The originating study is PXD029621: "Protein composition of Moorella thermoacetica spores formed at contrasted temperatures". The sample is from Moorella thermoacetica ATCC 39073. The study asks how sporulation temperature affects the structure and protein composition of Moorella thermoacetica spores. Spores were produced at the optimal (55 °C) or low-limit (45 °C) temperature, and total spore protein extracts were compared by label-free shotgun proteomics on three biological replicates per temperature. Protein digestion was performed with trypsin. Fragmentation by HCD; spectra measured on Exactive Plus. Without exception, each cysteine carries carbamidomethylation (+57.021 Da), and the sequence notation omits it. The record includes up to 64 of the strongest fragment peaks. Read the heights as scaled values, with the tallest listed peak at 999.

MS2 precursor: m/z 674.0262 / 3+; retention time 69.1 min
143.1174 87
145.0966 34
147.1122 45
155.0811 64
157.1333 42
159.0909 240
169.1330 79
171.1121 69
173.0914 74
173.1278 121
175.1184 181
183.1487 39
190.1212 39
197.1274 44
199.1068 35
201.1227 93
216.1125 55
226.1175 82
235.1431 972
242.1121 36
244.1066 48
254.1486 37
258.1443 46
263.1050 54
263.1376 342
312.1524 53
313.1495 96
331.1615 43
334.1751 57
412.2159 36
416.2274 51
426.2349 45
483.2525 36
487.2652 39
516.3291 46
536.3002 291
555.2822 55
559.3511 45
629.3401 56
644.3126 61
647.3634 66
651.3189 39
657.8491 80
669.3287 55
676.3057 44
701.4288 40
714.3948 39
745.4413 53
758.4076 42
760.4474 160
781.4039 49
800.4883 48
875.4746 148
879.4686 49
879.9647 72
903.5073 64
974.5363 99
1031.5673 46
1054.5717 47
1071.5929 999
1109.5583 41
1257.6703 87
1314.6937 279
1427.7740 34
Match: YVATASIGWPVDLMNKVR (firm)
Calculated mass: 2019.0612 Da
Error: -2.2 ppm
Share of listed intensity explained: 79%
Bonds covered: 11 of 17
Source protein: Oxalate oxidoreductase subunit beta (Moth_1591, Q2RI42)
Protein positions: 191-208
Taxon: Moorella thermoacetica
Observed mass: 2019.057 Da
Order not fixed by the main ion series: Y1-V2, T4-S6, M14-V17
Ion assignments:
175.1184 y1 +R
647.3634 y5
760.4474 y6 +L
875.4746 y7 +D
974.5363 y8 +V
1071.5929 y9 +P
536.3002 y9²⁺
1257.6703 y10 +W
629.3401 y10²⁺
1314.6937 y11 +G
657.8491 y11²⁺
1427.7740 y12 +I
714.3948 y12²⁺
879.4686 y16²⁺
263.1376 b2 +YV
334.1751 b3 +A
1054.5717 y9-NH3
235.1431 a2
143.1174 VA-CO internal
145.0966 AT-CO internal
155.0811 AT-H2O internal
169.1330 PV-CO internal
171.1121 VA internal
173.0914 AT internal
173.1278 SI-CO internal
197.1274 PV internal
201.1227 SI internal
216.1125 GW-CO internal
244.1066 GW internal
258.1443 SIG internal
312.1524 PVD internal
331.1615 ATAS internal
487.2652 LMNK internal
159.0909 immonium W
879.9647 y16²⁺ iso1